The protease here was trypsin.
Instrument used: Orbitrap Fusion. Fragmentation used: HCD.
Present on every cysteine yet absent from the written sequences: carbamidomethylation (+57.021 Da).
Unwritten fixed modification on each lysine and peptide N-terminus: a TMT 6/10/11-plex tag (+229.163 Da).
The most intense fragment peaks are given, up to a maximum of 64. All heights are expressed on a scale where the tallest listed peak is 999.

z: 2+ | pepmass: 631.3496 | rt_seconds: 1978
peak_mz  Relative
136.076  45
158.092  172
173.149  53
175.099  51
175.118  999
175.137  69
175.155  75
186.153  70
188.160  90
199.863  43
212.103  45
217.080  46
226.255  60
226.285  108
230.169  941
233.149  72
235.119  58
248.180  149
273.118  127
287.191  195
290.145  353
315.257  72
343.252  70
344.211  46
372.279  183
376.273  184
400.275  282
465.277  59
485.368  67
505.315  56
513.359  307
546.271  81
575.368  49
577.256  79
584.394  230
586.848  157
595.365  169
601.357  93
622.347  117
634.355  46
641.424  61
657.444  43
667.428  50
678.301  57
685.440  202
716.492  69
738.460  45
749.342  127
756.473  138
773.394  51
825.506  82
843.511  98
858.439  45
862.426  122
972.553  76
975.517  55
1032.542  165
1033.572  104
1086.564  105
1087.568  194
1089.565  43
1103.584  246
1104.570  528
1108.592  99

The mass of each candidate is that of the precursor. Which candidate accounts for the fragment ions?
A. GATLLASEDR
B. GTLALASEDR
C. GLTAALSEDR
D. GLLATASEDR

Answer: D
For the b and y ions, the match counts are 10 for A, 10 for B, 10 for C and 16 for D.

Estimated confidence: 0.99
Explained peaks: 175.118 (y1), 290.145 (y2), 577.256 (y5), 678.301 (y6), 749.342 (y7), 862.426 (y8), 975.517 (y9), 287.191 (b1), 400.275 (b2), 513.359 (b3), 584.394 (b4), 685.440 (b5), 756.473 (b6), 843.511 (b7), 972.553 (b8), 1087.568 (b9), 158.092 (y1-17), 273.118 (y2-17), 667.428 (b5-18), 825.506 (b7-18), 372.279 (a2), 485.368 (a3), 657.444 (a5), 622.347 (precursor-18^2), 217.080 (internal SE), 230.169 (tag ion)